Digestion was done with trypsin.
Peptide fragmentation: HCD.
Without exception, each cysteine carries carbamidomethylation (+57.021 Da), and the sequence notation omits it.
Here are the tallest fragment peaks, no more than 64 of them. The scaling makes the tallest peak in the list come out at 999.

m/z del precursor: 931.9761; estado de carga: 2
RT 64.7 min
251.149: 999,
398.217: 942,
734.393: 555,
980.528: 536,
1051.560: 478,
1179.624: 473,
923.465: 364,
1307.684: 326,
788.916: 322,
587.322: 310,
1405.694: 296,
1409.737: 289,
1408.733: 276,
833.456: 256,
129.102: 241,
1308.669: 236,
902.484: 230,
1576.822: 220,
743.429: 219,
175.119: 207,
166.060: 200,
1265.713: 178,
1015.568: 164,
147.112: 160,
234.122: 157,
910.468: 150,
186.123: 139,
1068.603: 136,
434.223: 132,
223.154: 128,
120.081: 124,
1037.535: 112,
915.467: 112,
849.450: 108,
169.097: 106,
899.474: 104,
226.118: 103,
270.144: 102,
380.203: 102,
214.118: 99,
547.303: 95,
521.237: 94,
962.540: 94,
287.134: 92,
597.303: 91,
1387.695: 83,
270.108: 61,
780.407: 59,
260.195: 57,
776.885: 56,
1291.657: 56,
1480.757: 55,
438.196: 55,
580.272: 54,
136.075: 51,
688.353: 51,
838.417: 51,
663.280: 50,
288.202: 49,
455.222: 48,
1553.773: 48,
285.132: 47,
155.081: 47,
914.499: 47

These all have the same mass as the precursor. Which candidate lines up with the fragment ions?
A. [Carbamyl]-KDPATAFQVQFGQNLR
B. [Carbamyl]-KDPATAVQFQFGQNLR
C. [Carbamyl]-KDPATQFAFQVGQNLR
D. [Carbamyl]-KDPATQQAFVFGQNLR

The answer is D. Totals of matched b and y ions: 10 for A, 10 for B, 10 for C and 14 for D.

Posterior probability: 99%
Marked peaks: F immonium (120.081) | int. PA (169.097) | y_1 (175.119) | b_2-NH3 (270.108) | int. PAT (270.144) | b_2 (287.134) | y_2 (288.202) | b_4-NH3 (438.196) | b_4 (455.222) | y_5 (587.322) | y_6 (734.393) | y_14-NH3^2+ (780.407) | y_14^2+ (788.916) | y_7 (833.456) | parent-NH3^2+ (923.465) | y_8 (980.528) | y_9 (1051.560) | y_10 (1179.624) | y_11 (1307.684) | y_12 (1408.733) | y_12 isotope (1409.737) | y_14 (1576.822)
Likely interfering peptide: NVSGQIHLITLANNELK [z=2] - y_1 (147.112) | b_2 (214.118) | y_2 (260.195) | b_8 (849.450) | b_9 (962.540) | y_9 (1015.568) | y_11 (1265.713)